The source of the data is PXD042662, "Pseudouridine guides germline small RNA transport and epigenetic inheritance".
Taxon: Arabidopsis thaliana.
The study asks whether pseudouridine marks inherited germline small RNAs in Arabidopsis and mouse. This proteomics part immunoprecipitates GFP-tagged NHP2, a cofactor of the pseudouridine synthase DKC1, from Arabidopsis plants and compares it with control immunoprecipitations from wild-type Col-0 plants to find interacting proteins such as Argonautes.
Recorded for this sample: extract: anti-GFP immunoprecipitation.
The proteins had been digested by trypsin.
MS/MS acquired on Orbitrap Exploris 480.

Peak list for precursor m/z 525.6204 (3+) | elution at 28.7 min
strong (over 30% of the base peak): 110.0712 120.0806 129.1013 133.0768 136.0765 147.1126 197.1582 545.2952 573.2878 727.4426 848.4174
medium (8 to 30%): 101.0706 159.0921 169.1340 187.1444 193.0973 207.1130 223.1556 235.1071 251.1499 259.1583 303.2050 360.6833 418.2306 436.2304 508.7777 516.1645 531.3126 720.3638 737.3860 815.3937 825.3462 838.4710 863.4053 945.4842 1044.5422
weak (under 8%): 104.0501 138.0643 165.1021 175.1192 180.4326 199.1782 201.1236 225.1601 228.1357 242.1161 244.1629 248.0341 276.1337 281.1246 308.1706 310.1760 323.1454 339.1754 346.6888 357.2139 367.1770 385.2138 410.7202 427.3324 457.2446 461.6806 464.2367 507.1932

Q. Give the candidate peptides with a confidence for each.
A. HLGQHFQPVLDGVK, 99%

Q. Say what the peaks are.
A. 110.0712 -> immonium H, 727.4426 -> y7+, 573.2878 -> b5+, 848.4174 -> b7+, 120.0806 -> immonium F, 129.1013 -> y1-H2O+, 545.2952 -> a5+, 147.1126 -> y1+, 838.4710 -> y8-NH3+, 436.2304 -> b4+, 223.1556 -> a2+, 251.1499 -> b2+, 303.2050 -> y3+, 101.0706 -> immonium Q, 720.3638 -> b6+, 1044.5422 -> b9+, 360.6833 -> b6++, 418.2306 -> y4+, 945.4842 -> b8+, 531.3126 -> y5+, 323.1454 -> int(GQH), 276.1337 -> int(FQ), 464.2367 -> b8-H2O++, 308.1706 -> b3+

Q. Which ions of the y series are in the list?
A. y1, y3, y4, y5 and y7.